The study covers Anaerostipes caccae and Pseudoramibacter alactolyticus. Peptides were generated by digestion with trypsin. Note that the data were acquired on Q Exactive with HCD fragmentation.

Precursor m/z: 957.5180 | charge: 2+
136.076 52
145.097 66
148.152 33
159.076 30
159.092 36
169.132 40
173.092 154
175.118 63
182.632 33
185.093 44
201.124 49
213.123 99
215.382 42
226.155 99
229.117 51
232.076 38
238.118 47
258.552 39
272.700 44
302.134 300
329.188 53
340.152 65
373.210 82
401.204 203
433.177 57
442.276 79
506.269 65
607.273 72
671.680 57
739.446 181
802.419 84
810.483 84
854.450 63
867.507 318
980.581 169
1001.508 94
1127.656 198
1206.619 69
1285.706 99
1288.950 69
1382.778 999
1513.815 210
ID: TAEVMPSAFLGAPSIIGPR
Assignment confidence: highly likely, 90%
Modifications: none
Molecular formula: C86H140N22O25S
Calculated monoisotopic mass: 1913.0081 Da
Precursor error: +7.0 ppm
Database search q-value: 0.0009
Source protein: Bacterial transferase hexapeptide repeat protein (HMP0721_0687, E6MFA4)
Taxon: Pseudoramibacter alactolyticus
Residues whose order the peaks leave open: T1-A2, P6-A8, P13-I15, G17-P18
Ions assigned: 145.097 = a2 | 159.076 = int. SA | 173.092 = b2 | 175.118 = y1 | 185.093 = int. PS | 201.124 = int. SI | 229.117 = int. EV | 302.134 = b3 | 329.188 = y3 | 373.210 = a4 | 401.204 = b4 | 442.276 = y4 | 739.446 = y7 | 810.483 = y8 | 867.507 = y9 | 980.581 = y10 | 1127.656 = y11 | 1382.778 = y14 | 1513.815 = y15